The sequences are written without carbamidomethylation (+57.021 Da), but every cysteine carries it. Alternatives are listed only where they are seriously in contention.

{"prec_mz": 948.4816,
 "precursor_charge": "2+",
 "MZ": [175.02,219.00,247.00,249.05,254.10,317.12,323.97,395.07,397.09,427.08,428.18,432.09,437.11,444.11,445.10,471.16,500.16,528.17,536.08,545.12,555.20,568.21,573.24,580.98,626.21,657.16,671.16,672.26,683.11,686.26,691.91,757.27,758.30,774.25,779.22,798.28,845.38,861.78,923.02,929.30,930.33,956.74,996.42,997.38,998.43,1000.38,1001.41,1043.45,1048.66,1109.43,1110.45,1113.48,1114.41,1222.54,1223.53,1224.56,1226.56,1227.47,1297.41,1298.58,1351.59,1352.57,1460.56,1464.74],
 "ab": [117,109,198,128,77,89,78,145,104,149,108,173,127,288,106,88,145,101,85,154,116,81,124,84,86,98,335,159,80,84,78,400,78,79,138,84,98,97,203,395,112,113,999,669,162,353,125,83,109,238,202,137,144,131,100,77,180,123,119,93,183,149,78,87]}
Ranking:
  DMGQIELLPLDVQPGDR [confident, 99%]
Chemical formula: C81H134N22O28S
Share of listed intensity explained: 39%
Bond coverage: 9 of 16
Measured neutral mass: 1894.949 Da
Order taken from the database: D1-M2, G3-Q4, P9-D11, V12-Q13, P14-D16
Peak labels:
- 175.02: y1
- 444.11: y4
- 671.16: y6
- 996.42: y9
- 1109.43: y10
- 1222.54: y11
- 1351.59: y12
- 1464.74: y13
- 247.00: b2
- 432.09: b4
- 545.12: b5
- 427.08: y4-NH3
- 528.17: b5-NH3
- 657.16: b6-NH3
- 219.00: a2
- 555.20: y10²⁺ or y5-NH3
- 445.10: y4 13C
- 672.26: y6 13C
- 1223.53: y11 13C
- 1352.57: y12 13C

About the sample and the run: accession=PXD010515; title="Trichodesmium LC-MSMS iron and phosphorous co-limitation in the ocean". The sample was prepared from Trichodesmium erythraeum IMS101. Proteins were cut into peptides with trypsin. The mass spectrometer was Orbitrap Fusion. The fragment scans are low resolution (about ±0.5 m/z).